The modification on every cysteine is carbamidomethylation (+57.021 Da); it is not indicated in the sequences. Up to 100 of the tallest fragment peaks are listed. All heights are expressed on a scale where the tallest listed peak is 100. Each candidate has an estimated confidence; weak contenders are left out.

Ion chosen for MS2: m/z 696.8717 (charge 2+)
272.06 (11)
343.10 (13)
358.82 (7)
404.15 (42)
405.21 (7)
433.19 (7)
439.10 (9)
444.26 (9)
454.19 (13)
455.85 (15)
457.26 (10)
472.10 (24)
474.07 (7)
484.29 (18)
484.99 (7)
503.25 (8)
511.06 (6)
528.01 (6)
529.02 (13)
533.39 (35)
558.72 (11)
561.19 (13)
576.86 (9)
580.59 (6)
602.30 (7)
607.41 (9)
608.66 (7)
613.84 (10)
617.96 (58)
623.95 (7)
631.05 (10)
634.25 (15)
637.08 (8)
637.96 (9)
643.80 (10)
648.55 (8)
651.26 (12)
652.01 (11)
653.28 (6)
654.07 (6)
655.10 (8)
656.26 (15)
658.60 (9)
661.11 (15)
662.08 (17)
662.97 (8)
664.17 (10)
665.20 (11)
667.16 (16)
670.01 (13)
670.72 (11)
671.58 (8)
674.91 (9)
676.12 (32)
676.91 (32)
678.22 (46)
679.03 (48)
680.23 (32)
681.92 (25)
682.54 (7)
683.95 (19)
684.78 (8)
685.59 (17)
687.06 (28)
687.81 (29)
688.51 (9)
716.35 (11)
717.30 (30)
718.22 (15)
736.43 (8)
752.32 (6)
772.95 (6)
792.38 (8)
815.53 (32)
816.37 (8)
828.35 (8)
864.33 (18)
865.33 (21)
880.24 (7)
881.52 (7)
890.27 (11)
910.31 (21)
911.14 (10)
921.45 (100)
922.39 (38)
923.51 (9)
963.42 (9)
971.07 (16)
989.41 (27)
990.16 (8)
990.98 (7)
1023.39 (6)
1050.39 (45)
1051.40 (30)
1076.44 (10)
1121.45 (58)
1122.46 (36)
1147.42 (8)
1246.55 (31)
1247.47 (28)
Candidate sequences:
1. SAIAEGFDVVSAVK: very high
PTMs: none
Elemental formula: C62H101N15O21
Calculated monoisotopic mass: 1391.7296 Da
Mass error: -0.6 ppm
Intensity explained: 46%
Bonds covered: 13 of 13
Protein match: Uncharacterized protein (PMACD_LOCUS13961, A0A821X122)
Precursor neutral mass: 1391.729 Da
Matched peaks:
mz,ion
272.06,b3
343.10,b4
404.15,y4
405.21,y4+i
454.19,b5-H2O
472.10,b5
503.25,y5
511.06,b6-H2O
529.02,b6
561.19,y11(2+)
602.30,y6
617.96,y12(2+)
653.28,y13(2+)
676.12,b7
687.81,precursor-H2O(2+)
717.30,y7
718.22,y7+i
864.33,y8
890.27,b9
921.45,y9
922.39,y9+i
989.41,b10
1050.39,y10
1051.40,y10+i
1076.44,b11
1121.45,y11
1122.46,y11+i
1147.42,b12
1246.55,b13
1247.47,b13+i

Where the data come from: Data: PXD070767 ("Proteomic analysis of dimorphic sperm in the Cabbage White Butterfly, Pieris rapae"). Organism of origin: Pieris rapae rapae. Sample conditions: health: wild-caught adult male. Digestion was done with trypsin. The instrument was Orbitrap Fusion Lumos, and the fragmentation method was CID. Fragment m/z values are accurate only to about 0.5.